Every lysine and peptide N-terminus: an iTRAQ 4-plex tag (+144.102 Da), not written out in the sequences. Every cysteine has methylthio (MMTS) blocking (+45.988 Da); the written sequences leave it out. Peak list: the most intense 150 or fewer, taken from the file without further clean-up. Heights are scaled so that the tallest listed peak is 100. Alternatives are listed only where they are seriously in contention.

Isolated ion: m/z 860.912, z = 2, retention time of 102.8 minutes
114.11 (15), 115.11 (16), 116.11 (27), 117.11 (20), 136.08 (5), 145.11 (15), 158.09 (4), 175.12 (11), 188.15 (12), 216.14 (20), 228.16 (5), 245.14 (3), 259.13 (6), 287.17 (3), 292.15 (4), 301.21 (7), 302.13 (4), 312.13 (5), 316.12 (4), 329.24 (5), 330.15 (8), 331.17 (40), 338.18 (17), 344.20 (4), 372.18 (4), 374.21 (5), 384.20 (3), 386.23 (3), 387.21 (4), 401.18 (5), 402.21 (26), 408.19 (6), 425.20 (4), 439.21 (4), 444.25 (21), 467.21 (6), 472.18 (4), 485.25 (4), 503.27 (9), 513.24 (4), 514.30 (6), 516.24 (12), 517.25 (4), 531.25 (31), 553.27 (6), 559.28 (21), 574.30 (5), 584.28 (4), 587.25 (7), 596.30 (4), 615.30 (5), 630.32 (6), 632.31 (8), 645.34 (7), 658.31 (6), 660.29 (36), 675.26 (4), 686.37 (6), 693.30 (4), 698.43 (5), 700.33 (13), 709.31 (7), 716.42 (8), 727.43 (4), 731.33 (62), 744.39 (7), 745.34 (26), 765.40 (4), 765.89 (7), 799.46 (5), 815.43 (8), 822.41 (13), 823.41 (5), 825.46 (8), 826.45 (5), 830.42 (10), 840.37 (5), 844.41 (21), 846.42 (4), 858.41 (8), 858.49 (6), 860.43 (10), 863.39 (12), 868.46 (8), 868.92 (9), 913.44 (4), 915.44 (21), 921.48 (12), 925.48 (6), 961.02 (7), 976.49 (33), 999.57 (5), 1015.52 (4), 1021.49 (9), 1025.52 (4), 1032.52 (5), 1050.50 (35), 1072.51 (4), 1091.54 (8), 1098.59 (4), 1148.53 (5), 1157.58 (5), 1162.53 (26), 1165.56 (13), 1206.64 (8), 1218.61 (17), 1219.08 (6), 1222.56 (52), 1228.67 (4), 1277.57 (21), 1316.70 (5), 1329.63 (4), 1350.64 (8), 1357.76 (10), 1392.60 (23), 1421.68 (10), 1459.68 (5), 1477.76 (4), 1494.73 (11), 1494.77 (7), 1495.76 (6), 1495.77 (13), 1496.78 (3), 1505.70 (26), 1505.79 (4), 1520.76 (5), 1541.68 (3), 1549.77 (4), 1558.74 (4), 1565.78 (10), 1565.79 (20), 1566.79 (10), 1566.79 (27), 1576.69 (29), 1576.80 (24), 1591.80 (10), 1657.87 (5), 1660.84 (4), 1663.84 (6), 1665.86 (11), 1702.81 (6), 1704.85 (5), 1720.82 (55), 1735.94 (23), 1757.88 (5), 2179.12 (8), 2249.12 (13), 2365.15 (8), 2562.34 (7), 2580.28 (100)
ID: ALDDADLYFQYSR
Estimated confidence: confident
Modifications: only the fixed ones
Theoretical neutral mass: 1719.8226 Da
Bond coverage: 12 of 12
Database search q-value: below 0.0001
Observed mass: 1719.809 Da
Fragment annotation:
| m/z | ion |
|---|---|
| 175.12 | y1 |
| 425.20 | y3 |
| 553.27 | y4 |
| 700.33 | y5 |
| 863.39 | y6 |
| 976.49 | y7 |
| 1091.54 | y8 |
| 1162.53 | y9 |
| 1277.57 | y10 |
| 1392.60 | y11 |
| 1505.70 | y12 |
| 216.14 | b1 |
| 444.25 | b3 |
| 559.28 | b4 |
| 630.32 | b5 |
| 745.34 | b6 |
| 858.41 | b7 |
| 1021.49 | b8 |
| 1459.68 | b11 |
| 158.09 | y1-NH3 |
| 408.19 | y3-NH3 |
| 188.15 | a1 |
| 1720.82 | precursor |
| 114.11 | tag reporter |
| 115.11 | tag reporter |
| 116.11 | tag reporter |
| 117.11 | tag reporter |

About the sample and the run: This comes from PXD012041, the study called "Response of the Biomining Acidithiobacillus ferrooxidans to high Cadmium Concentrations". Origin (species): Acidithiobacillus ferrooxidans ATCC 53993. Experimental condition: strain: ATCC 53993; material: cells; itraq mix: control (114), adapted to 100 mM CdSO4 (115), 60 min shock in 75 mM CdSO4 (116). The proteins had been digested by trypsin. Acquired on TripleTOF 5600.